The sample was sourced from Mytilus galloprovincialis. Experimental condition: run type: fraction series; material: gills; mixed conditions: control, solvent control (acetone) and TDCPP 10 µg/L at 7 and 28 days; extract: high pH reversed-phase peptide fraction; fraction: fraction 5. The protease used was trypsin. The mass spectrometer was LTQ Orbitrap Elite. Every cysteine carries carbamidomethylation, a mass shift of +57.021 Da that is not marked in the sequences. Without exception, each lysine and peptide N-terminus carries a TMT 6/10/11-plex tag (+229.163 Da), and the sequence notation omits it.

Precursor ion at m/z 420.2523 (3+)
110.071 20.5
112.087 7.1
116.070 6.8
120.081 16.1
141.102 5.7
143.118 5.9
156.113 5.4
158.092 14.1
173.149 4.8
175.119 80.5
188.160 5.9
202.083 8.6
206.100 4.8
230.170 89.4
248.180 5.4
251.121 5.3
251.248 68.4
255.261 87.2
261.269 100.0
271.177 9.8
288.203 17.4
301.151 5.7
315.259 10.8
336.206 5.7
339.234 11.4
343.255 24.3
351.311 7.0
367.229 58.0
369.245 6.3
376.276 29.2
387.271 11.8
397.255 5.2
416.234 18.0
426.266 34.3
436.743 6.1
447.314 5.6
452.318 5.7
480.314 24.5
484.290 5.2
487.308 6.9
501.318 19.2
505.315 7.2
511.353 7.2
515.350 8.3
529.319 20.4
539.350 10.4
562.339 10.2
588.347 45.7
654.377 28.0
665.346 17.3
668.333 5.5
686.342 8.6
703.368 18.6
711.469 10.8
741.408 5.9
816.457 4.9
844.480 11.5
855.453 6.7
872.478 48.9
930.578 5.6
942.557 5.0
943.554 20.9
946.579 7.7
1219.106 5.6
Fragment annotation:
y1	175.119
y2	288.203
y3	387.271
y4	501.318
y5	588.347
y6	703.368
y7	816.457
b4^2	336.206
b6	872.478
b6^2	436.743
y1-17	158.092
y2-17	271.177
y4-17	484.290
y6-17	686.342
b2-17	426.266
b3-17	539.350
b4-17	654.377
b5-17	741.408
b6-17	855.453
a6	844.480
int SNV	301.151
imm. R-17	112.087
intact tag	230.170
Best match: RGLDSNVLR - almost certain
Modified residues: only the fixed ones; Calculated monoisotopic mass: 1257.7356 Da; Error: -0.4 ppm; Share of listed intensity explained: 42%; Measured neutral mass: 1257.735 Da